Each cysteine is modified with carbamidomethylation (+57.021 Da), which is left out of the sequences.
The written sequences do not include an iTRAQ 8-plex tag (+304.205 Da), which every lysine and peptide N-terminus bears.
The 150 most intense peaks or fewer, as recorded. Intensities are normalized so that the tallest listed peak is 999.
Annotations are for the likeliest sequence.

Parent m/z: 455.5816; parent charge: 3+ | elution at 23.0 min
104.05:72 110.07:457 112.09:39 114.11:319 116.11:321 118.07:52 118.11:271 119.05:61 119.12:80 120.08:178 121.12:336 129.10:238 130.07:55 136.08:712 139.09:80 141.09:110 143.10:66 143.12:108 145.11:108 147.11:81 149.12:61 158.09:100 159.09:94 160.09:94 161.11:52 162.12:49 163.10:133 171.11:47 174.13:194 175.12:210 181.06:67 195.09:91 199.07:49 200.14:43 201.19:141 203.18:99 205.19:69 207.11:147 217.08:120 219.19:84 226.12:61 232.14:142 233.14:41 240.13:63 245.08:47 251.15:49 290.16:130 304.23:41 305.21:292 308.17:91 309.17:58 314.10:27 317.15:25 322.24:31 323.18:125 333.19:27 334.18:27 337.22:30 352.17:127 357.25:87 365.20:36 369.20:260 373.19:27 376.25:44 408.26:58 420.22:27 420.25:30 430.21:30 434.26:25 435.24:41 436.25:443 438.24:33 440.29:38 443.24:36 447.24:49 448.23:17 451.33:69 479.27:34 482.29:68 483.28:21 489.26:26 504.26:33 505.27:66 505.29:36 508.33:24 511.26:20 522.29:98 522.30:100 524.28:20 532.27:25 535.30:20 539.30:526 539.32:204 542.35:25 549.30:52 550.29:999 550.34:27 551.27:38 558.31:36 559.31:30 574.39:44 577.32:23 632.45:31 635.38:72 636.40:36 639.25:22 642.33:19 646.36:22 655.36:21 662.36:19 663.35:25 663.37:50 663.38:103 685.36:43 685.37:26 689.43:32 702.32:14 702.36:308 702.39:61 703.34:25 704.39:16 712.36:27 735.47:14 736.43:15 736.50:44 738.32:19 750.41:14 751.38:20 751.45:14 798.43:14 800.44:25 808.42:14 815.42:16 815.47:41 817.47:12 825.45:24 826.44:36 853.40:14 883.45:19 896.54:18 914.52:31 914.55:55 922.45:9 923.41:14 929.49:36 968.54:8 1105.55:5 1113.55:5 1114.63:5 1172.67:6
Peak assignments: y1 +R at 175.12, y2 +G at 232.14, y3 +H at 369.20, y4 +L at 482.29, y5 +G at 539.30, y6 +Y at 702.36, y7 +L at 815.47, y8 +N at 929.49, b1 +M at 436.25, b2 +N at 550.29, b3 +L at 663.38, b4 +Y at 826.44, b5 +G at 883.45, y3-NH3 at 352.17, y5-NH3 at 522.29, y7-NH3 at 798.43, b3-NH3 at 646.36, b4-H2O at 808.42, b7-H2O++ at 558.31, a1 at 408.26, a2 at 522.30, a3 at 635.38, internal GL-CO at 143.12, internal GL at 171.11, internal HG at 195.09, internal GLH at 308.17, internal LYG at 334.18, M immonium at 104.05, H immonium at 110.07, Y immonium at 136.08, cleaved tag at 305.21, reporter ion at 114.11, reporter ion at 116.11, reporter ion at 118.11, reporter ion at 119.12, reporter ion at 121.12, y2 13C at 233.14
Putative IDs:
1. MNLYGLHGR | 99%
Mods: only the fixed ones; Chemical formula: C53[13C]7H97N18[15N]O15S; Monoisotopic mass: 1363.7337 Da; Precursor error: -7.9 ppm; Protein: Tenascin XB (TNXB, A0ABI7YZP1); Location: 1575-1583; Organism: Felis catus; Precursor neutral mass: 1363.723 Da; Residues the ladder does not order: none

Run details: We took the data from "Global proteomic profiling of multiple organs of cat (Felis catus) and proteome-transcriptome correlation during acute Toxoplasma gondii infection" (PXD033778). Biological source: Felis catus. Protein cleavage by trypsin. Spectrometer: TripleTOF 5600.